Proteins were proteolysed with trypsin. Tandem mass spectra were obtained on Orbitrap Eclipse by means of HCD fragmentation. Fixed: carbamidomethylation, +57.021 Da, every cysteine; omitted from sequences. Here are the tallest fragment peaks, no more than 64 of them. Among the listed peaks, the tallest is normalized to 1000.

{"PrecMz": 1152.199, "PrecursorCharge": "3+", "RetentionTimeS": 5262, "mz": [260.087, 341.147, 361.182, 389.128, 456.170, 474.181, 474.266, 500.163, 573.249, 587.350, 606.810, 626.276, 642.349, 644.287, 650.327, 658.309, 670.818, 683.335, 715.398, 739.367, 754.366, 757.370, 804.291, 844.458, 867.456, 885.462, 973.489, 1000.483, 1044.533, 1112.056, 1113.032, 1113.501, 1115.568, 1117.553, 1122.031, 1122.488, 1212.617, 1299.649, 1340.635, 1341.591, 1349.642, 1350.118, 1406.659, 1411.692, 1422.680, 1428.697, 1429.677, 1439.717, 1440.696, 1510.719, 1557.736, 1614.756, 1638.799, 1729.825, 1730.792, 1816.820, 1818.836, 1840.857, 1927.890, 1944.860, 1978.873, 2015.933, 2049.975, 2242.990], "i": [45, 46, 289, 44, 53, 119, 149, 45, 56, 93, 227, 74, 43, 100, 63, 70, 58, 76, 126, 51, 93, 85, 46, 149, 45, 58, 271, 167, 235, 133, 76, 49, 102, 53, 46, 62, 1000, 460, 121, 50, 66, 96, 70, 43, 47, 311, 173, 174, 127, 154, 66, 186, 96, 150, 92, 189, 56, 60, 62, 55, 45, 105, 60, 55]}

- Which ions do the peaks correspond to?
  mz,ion
361.182,y(3)
474.266,y(4)
587.350,y(5)
715.398,y(6)
844.458,y(7)
973.489,y(8)
1044.533,y(9)
1115.568,y(10)
1212.617,y(11)
606.810,y(11)^2+
1299.649,y(12)
650.327,y(12)^2+
1428.697,y(13)
1557.736,y(14)
1614.756,y(15)
1816.820,y(17)
1944.860,y(18)
2015.933,y(19)
1122.031,y(21)^2+
1349.642,y(25)^2+
474.181,b(5)
573.249,b(6)
644.287,b(7)
757.370,b(8)
885.462,b(9)
1000.483,b(10)
1340.635,b(13)
670.818,b(13)^2+
1439.717,b(14)
1510.719,b(15)
1638.799,b(16)
1840.857,b(18)
2242.990,b(22)
1411.692,y(13)-NH3
1113.032,y(21)-H2O^2+
341.147,b(4)-H2O
456.170,b(5)-H2O
626.276,b(7)-H2O
739.367,b(8)-H2O
867.456,b(9)-H2O
1422.680,b(14)-NH3
1113.501,b(22)-NH3^2+
260.087,internal DGS
389.128,internal SDGE

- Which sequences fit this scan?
  VDGSDVALKDPDQVAQSDGEESPAAEEQLLGER, probability 99%

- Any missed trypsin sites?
  Count: 1. Location: after K9.